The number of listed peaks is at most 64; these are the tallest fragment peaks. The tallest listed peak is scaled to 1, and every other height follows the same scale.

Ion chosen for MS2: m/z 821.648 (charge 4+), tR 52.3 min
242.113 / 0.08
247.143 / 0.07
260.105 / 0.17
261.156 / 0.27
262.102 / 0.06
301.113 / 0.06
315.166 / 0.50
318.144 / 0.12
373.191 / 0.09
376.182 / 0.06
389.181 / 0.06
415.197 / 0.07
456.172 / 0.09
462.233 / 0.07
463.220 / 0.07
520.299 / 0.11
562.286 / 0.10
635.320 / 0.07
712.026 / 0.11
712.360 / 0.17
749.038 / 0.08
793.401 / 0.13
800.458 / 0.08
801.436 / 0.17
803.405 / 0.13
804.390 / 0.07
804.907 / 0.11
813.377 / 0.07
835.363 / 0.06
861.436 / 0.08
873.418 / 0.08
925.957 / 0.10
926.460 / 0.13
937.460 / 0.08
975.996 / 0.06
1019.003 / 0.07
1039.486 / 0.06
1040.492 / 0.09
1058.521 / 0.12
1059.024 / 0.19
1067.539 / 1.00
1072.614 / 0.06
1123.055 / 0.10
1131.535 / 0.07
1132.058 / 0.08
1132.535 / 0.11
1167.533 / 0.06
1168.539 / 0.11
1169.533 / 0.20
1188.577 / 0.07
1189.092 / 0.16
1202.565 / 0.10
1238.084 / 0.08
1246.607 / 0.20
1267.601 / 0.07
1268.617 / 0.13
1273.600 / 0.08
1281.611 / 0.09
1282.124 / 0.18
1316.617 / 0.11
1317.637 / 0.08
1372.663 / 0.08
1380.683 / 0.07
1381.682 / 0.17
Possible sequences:
* SQVFSTAADNQ[Deamidated]PSVEIHVLQGERPMANDNK (prob. 0.70)
* SQVFSTAADN[Deamidated]QPSVEIHVLQGERPMANDNK (prob. 0.25)
The doubt is over which residue is modified.
Measured neutral mass: 3282.563 Da
Ion assignments, taking the likeliest candidate:
* 1067.539 = y19++
* 315.166 = b3
* 261.156 = y2
* 1246.607 = y22++
* 1059.024 = y19-NH3++
* 1282.124 = y23++
* 712.360 = y19+++ iso1
* 1189.092 = y21++
* 926.460 = y16++ iso1
* 1058.521 = y19-H2O++
* 712.026 = y19+++
* 804.907 = y14++
* 1123.055 = y20-H2O++
* 925.957 = y16++
* 456.172 = internal-DNQ[Deamidated]P
* 1317.637 = y24++
* 1132.058 = y20++
* 1372.663 = y12
* 1273.600 = y23-NH3++
* 861.436 = y15++
* 1238.084 = y22-NH3++
* 462.233 = b4
* 247.143 = internal-VF
* 1019.003 = y18++
* 1131.535 = y10
* 376.182 = y3
* 301.113 = internal-ADN

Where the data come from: Origin (species): Maribacter sp. MAR_2009_72. Conditions of this sample: strain: MAR_2009_72 (DSM 29384); material: cells; medium: HaHa_100V with 0.3 g/L casamino acids; treatment: galactose; dose: 2 g/L; time: harvest at OD600 0.25. The enzyme used for digestion was trypsin. Spectra were acquired by HCD fragmentation; the instrument was Q Exactive HF.